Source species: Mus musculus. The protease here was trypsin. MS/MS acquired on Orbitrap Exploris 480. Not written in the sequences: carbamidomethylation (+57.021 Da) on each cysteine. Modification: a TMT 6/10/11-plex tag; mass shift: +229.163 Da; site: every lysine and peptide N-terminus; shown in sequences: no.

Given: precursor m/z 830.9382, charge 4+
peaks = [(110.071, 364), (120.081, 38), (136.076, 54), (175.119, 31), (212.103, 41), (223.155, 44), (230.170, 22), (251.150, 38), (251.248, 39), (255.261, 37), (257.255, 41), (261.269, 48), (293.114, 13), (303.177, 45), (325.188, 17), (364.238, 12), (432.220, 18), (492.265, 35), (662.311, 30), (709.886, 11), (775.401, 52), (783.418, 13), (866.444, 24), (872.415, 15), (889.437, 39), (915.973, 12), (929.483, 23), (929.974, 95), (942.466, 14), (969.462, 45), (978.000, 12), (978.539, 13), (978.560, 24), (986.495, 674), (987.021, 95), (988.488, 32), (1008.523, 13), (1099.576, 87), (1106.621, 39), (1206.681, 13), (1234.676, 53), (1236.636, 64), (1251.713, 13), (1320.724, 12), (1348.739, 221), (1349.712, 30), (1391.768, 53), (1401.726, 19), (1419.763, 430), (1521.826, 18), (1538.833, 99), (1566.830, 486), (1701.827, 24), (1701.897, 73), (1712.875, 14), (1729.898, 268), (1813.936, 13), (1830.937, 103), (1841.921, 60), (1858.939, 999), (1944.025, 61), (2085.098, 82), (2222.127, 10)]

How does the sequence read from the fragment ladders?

The 4+ precursor ion, m/z 830.9382, has neutral mass 3319.724 Da.

y series, C-terminal end first, starting from the mass of water plus a proton (19.018):
y1 175.119: +156.101 = R
y2 303.177: +128.058 = Q
y3 432.220: +129.043 = E
y5 662.311: +230.091 = a gap consistent with E + T, or M + V
y6 775.401: +113.090 = L/I
y7 889.437: +114.036 = N
y8 986.495: +97.058 = P
y9 1099.576: +113.081 = L/I
y10 1236.636: +137.060 = H
y11 1349.712: +113.076 = L/I
Spacing between the final y ion and MH+: 1971.02 = an unassigned stretch

Start at 1.007 (a proton) and follow the b series from the N-terminus:
b2 492.265: +491.258 = a gap consistent with D + F, or M + M, after taking off the terminal +229.16
b4 978.560: +486.295 = a gap consistent with E + K(+229.16)
b5 1106.621: +128.061 = Q
b6 1234.676: +128.055 = Q
b8 1419.763: +185.087 = a gap consistent with A + N, or G + Q
b9 1566.830: +147.067 = F
b10 1729.898: +163.068 = Y
b11 1858.939: +129.041 = E
b13 2085.098: +226.159 = a gap consistent with L/I + L/I

Between the cleavages of b 1858.939 and y 1349.712, by the precursor mass: 113.09 = L/I

Partial sequence: [491.258 Da][486.295 Da]QQ[185.087 Da]FYELLHLPNL[230.091 Da]EQR. L is written for L/I.

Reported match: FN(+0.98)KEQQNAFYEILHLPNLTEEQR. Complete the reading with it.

(+229.16)-FN(+0.98) weighs 491.258, for the gap of 491.258.
K(+229.16)E weighs 486.300, for the gap of 486.295.
NA weighs 185.080, for the gap of 185.087.
TE weighs 230.090, for the gap of 230.091.
Peptide mass: 3319.724 Da (calculated).

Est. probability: 95%
Labelled peaks: imm H = 110.071, imm F = 120.081, imm Y = 136.076, y1+ = 175.119, int. PN = 212.103, int. LH-CO = 223.155, whole tag = 230.170, int. LH = 251.150, int. YE = 293.114, y2+ = 303.177, int. LPN = 325.188, y3+ = 432.220, b2+ = 492.265, y5+ = 662.311, y6+ = 775.401, y7-NH3+ = 872.415, y7+ = 889.437, b11++ = 929.974, y8-NH3+ = 969.462, b12-NH3++ = 978.000, b4+ = 978.560, y8+ = 986.495, y16++ = 987.021, y9+ = 1099.576, b5+ = 1106.621, a6+ = 1206.681, b6+ = 1234.676, y10+ = 1236.636, a7+ = 1320.724, b7+ = 1348.739, y11+ = 1349.712, a8+ = 1391.768, b8+ = 1419.763, a9+ = 1538.833, b9+ = 1566.830, a10+ = 1701.897, b10-NH3+ = 1712.875, b10+ = 1729.898, a11+ = 1830.937, b11-NH3+ = 1841.921, b11+ = 1858.939, b13+ = 2085.098